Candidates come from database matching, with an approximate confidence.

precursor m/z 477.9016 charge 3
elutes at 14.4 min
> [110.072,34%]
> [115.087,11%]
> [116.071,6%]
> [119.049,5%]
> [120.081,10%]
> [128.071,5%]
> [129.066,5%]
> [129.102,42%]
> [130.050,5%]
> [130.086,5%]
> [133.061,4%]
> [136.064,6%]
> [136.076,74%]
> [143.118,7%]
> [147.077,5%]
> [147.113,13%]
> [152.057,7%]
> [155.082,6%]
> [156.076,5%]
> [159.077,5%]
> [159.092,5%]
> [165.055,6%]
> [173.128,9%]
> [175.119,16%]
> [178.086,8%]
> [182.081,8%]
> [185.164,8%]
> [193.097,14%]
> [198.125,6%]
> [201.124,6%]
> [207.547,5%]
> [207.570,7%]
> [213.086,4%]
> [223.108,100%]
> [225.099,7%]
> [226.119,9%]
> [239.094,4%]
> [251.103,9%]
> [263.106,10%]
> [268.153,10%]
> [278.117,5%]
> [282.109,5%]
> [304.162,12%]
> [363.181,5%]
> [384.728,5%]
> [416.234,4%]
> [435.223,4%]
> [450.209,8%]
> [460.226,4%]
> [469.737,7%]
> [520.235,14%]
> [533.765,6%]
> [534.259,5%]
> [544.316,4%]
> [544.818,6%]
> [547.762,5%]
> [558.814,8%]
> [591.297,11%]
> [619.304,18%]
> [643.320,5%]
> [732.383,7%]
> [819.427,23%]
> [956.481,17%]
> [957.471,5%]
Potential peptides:
1. SYPQHSIVSEER [99%]
Mods: none; Precursor error: +2.8 ppm; Bonds covered: 8 of 11; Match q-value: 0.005; Measured neutral mass: 1430.683 Da; Residues whose order the peaks leave open: S1-Y2, P3-Q4, S9-E10
Marked peaks: y(1) (175.119); y(2) (304.162); y(4) (520.235); y(5) (619.304); y(6) (732.383); y(7) (819.427); y(8) (956.481); y(10)^2 (591.297); b(2) (251.103); y(8)-H2O^2 (469.737); y(9)-H2O^2 (533.765); y(9)-NH3^2 (534.259); a(2) (223.108); internal-SI-CO (173.128); internal-PQ-CO (198.125); internal-SI (201.124); internal-HS (225.099); internal-PQ (226.119); internal-PQH (363.181); internal-PQHS (450.209); imm. H (110.072); imm. Y (136.076)

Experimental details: The protease here was trypsin. MS/MS on Q Exactive, fragmentation by HCD.